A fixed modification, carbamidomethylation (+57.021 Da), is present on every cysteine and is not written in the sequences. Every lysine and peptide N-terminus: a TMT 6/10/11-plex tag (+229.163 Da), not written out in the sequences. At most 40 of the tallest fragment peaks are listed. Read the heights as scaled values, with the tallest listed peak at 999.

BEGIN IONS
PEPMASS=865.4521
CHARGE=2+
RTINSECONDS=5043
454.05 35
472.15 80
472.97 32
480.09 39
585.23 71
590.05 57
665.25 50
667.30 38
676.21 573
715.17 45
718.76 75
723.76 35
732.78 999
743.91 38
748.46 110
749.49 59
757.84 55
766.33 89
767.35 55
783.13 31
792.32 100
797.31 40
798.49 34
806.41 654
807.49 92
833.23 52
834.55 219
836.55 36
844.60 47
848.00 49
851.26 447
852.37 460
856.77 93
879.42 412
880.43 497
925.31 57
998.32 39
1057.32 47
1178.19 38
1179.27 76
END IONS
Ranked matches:
  IHGQTIPSDGDIFT (high, 99%)
Modified residues: only the fixed ones | Elemental formula: C74[13C]4H121N18[15N]O25 | Monoisotopic mass: 1728.8886 Da | Precursor error: +0.6 ppm | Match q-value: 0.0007 | Source protein: Aldehyde dehydrogenase 1A1 (Aldh1a1, P24549) | Residues: 140-153 | Organism: Mus musculus | Precursor neutral mass: 1728.890 Da | Peptide ends: one end was not made by the enzyme | Stretches of unproven order: I1-H2, G3-Q4, P7-S8, D9-D11, F13-T14
Fragment matches: [(667.30, "y6"), (851.26, "y8"), (480.09, "b2"), (665.25, "b4"), (766.33, "b5"), (879.42, "b6"), (676.21, "b11++"), (732.78, "b12++"), (833.23, "y8-H2O"), (748.46, "b5-H2O"), (767.35, "b5 isotope")]

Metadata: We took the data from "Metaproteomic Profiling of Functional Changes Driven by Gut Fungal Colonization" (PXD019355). Sample from Mus musculus. Proteins were subjected to digestion with trypsin. Recorded with CID fragmentation (instrument: Orbitrap Fusion Lumos). The fragment scans are low resolution (about ±0.5 m/z).